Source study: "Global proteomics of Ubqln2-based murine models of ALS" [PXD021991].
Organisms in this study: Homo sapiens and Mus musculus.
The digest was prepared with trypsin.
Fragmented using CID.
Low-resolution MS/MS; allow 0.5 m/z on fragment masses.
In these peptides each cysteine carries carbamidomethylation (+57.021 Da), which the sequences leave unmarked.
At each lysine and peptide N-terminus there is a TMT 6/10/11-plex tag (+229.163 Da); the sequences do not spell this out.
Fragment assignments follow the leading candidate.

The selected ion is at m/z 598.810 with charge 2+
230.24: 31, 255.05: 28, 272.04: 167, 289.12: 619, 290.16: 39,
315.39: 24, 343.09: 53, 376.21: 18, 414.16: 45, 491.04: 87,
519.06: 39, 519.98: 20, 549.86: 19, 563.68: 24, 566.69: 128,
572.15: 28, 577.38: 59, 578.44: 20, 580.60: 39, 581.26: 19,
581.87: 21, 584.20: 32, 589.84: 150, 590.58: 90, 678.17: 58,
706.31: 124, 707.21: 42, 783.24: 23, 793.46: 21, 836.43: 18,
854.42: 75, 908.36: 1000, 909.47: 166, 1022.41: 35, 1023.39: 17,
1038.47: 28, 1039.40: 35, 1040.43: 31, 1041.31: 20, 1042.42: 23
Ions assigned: y2-NH3 (272.04); y2 (289.12); b1 (343.09); b2 (414.16); y4 (491.04); b3 (577.38); b3 13C (578.44); p-H2O^2 (589.84); p-NH3^2 (590.58); b4 (706.31); b4 13C (707.21); y6 (783.24); b5 (793.46); y7 (854.42); b6 (908.36); b6 13C (909.47); b7 (1022.41); b7 13C (1023.39)
Peptide call: LAYESDNR (99%)
PTMs: only the fixed ones; Formula: C48[13C]4H82N13[15N]O18; Calculated monoisotopic mass: 1195.6036 Da; Matched intensity: 79%; Cleavages seen: 7 of 7; Observed mass: 1195.605 Da